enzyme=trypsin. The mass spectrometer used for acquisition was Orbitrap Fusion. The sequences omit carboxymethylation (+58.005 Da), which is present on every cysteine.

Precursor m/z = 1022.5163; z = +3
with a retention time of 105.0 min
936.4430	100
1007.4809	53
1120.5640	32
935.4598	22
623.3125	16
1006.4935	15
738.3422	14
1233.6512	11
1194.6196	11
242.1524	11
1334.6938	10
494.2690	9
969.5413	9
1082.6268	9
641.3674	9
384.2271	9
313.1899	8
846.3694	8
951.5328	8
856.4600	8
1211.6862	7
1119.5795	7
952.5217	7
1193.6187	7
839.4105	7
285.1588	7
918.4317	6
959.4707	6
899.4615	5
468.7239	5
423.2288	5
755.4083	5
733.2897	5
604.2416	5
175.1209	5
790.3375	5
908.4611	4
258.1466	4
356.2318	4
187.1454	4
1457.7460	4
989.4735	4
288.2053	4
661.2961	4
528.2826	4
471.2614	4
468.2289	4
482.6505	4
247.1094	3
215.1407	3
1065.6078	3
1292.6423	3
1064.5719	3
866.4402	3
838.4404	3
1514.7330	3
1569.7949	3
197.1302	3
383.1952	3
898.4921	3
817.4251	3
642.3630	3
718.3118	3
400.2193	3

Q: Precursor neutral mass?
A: 3064.527 Da, where the mass equals 3 times (m/z − 1.00728).

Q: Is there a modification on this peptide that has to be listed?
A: Yep: deamidation on N25.

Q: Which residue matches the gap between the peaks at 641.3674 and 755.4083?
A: They sit 114.0409 apart, and that matches asparagine (N) (residue mass 114.0429).

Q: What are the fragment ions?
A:
internal TL-CO: 187.15
internal TL-H2O: 197.13
internal TL: 215.14
b3: 242.15
y2-H2O: 258.15
internal GLN: 285.16
b4: 313.19
a5: 356.23
b5: 384.23
y3: 423.23
y8²⁺: 468.72
b6: 471.26
y4: 494.27
b7: 528.28
y5: 623.31
b8: 641.37
y6: 738.34
b9: 755.41
b10-H2O: 838.44
b10: 856.46
y8-H2O: 918.43
y8: 936.44
b11-H2O: 951.53
b11-NH3: 952.52
b11: 969.54
y9-H2O: 989.47
y9: 1007.48
b12-NH3: 1065.61
b12: 1082.63
y10: 1120.56
b13: 1211.69
y11: 1233.65
y12: 1334.69

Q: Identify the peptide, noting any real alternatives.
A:
1) AAVAASGLNTLLEGDGQYTLLAPTN(+0.98)EAFEK - 99%

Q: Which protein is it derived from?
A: Transforming growth factor-beta-induced protein ig-h3 (A0A480YJ30), residues 266 to 295; the same sequence is also encoded elsewhere (other genes: 13).